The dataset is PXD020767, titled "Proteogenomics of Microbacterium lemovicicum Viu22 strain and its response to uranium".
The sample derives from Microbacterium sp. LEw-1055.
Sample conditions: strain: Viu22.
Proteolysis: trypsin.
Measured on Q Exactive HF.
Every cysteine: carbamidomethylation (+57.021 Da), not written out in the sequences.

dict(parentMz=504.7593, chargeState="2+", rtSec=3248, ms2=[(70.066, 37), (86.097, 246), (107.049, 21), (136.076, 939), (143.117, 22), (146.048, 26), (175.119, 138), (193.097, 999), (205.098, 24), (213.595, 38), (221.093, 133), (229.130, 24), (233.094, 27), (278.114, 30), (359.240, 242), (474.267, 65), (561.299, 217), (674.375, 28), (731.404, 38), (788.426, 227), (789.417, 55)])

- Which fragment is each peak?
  [(175.119, "y1 +R"), (359.240, "y3 +IA"), (474.267, "y4 +D"), (561.299, "y5 +S"), (731.404, "y7 +GL"), (788.426, "y8 +G"), (221.093, "b2 +GY"), (278.114, "b3 +G"), (229.130, "y2-NH3"), (193.097, "a2"), (86.097, "immonium L/I"), (136.076, "immonium Y")]

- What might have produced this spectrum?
  GYGGLSDIAR [99%]

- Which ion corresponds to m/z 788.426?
  The ion y8 accounts for m/z 788.426: the last 8 residues (GGLSDIAR), charge 1+.

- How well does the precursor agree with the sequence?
  The error is +0.4 ppm, given a calculated m/z of 504.7591.

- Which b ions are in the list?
  b2 and b3.